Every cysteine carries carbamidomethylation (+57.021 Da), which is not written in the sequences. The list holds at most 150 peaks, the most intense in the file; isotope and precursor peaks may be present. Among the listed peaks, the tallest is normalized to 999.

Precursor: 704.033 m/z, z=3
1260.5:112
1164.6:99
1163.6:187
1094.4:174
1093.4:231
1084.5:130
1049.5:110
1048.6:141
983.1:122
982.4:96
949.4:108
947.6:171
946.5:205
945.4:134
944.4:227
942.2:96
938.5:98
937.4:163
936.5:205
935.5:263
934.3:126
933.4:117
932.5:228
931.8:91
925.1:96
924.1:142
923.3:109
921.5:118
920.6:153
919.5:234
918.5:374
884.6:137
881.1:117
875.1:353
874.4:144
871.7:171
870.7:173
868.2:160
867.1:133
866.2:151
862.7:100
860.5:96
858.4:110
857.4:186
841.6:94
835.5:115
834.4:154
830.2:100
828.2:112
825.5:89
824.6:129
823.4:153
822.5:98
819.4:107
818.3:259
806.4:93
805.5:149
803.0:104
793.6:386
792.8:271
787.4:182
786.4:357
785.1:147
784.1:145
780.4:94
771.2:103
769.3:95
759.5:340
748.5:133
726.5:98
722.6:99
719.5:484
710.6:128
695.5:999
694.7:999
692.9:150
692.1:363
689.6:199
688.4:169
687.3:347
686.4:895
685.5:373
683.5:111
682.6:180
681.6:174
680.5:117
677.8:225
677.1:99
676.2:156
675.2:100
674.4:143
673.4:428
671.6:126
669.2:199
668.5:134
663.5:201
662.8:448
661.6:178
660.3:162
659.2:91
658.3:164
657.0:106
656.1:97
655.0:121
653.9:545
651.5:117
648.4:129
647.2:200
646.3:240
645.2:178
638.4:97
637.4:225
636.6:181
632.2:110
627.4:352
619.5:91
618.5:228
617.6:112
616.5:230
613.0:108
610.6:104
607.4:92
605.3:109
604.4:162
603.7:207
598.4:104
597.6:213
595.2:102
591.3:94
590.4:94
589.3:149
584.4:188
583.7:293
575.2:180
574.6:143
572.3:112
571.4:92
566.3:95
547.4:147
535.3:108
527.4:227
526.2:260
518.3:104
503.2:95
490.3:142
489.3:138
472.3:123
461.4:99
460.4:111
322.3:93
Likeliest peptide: NRPTGPTISELSAIFYDTK
ID confidence: 99%
Runners-up: none found
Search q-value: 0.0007; Neutral mass: 2109.077 Da; Residues the ladder does not order: N1-I8, S9-L11, F15-K19
Peak assignments:
526.2,y4 or b5
627.4,b12(2+)
637.4,y11(2+)
653.9,b13-18(2+)
662.8,b13(2+)
673.4,y5
674.4,y5 iso1
719.5,b14(2+)
786.4,y6
787.4,y6 iso1
857.4,y7
858.4,y7 iso1
944.4,y8
945.4,y8 iso1

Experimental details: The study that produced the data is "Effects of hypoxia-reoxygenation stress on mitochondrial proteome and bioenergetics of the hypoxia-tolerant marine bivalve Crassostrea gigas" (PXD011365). Organism(s): Magallana gigas. Sample details: material: gill mitochondria; extract: phosphoprotein-enriched mitochondrial proteins. Digested with trypsin. Fragment ions were generated by CID. Low-resolution MS/MS; allow 0.5 m/z on fragment masses.